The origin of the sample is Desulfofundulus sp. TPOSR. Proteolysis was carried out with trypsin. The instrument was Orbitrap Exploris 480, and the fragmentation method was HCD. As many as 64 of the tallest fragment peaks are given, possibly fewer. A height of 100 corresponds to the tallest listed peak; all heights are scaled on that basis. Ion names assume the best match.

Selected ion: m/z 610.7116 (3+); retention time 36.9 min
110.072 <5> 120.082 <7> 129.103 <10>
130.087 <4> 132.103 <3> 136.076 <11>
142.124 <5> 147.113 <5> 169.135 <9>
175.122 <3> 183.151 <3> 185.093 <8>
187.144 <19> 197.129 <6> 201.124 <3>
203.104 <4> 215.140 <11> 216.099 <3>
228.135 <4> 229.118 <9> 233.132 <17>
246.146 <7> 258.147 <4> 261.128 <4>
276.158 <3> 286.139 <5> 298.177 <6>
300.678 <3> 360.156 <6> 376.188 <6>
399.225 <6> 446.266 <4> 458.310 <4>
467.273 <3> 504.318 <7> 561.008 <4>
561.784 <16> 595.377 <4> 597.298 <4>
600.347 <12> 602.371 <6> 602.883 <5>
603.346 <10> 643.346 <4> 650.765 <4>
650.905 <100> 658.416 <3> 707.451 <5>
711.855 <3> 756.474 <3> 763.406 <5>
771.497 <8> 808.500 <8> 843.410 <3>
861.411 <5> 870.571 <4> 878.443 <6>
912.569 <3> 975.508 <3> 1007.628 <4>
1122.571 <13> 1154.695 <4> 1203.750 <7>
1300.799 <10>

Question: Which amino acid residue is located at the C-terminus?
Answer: Lysine, K.

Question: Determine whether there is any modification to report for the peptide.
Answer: No, nothing to report.

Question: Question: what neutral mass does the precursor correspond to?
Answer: In daltons, 1829.113, from (m/z − 1.00728) × 3.

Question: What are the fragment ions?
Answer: 650.905 y12++; 187.144 a2; 215.140 b2; 1300.799 y12; 129.103 y1-H2O; 771.497 y7; 808.500 y15++; 185.093 internal-TT-H2O; 504.318 y9++; 1203.750 y11; 399.225 b4-H2O; 602.371 y11++; 197.129 b2-H2O; 298.177 b3-H2O; 110.072 immonium H; 147.113 y1; 707.451 y13++; 1154.695 b11-H2O; 1007.628 y9; 870.571 y8; 203.104 internal-TT; 446.266 y4; 130.087 y1-NH3; 258.147 y2-H2O; 276.158 y2; 658.416 y6

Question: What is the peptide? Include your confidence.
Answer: LTTTLPPVHVIIVGLEK (secure)

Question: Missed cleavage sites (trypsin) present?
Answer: No missed sites.